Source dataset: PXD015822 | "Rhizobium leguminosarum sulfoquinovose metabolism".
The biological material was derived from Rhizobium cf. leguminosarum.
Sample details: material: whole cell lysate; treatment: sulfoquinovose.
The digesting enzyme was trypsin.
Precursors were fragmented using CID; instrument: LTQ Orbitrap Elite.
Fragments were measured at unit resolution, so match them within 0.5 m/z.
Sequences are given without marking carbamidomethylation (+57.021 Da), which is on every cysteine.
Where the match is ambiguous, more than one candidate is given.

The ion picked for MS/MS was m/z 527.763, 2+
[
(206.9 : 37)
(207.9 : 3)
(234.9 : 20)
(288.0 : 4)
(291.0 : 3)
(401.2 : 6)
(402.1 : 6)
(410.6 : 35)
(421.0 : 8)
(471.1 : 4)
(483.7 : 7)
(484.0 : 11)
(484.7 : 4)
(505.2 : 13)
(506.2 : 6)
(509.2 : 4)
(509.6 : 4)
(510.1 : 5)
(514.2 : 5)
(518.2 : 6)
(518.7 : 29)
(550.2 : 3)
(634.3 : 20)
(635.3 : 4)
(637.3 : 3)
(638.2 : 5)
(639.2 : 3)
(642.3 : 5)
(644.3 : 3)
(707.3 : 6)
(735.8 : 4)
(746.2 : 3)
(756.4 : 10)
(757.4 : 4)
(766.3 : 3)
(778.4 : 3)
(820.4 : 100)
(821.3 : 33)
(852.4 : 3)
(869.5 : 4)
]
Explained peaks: 291.0 (y3 +GSK), 505.2 (y5 +TL), 634.3 (y6 +E), 820.4 (y7 +W), 410.6 (y7++), 484.0 (y8++ +F), 234.9 (b2 +SF), 421.0 (b3 +W), 550.2 (b4 +E), 746.2 (b6-H2O), 206.9 (a2), 518.7 (prec-H2O++), 506.2 (y5 iso1), 635.3 (y6 iso1)
What it could be:
1) SFWETLGSK: 99%
Modifications: none | Elemental formula: C49H71N11O15 | Theoretical neutral mass: 1053.5131 Da | Explained intensity: 67% | Backbone bonds with an ion: 5 of 8 | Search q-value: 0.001 | Neutral mass: 1053.511 Da | Residues whose order the peaks leave open: T5-L6, G7-K9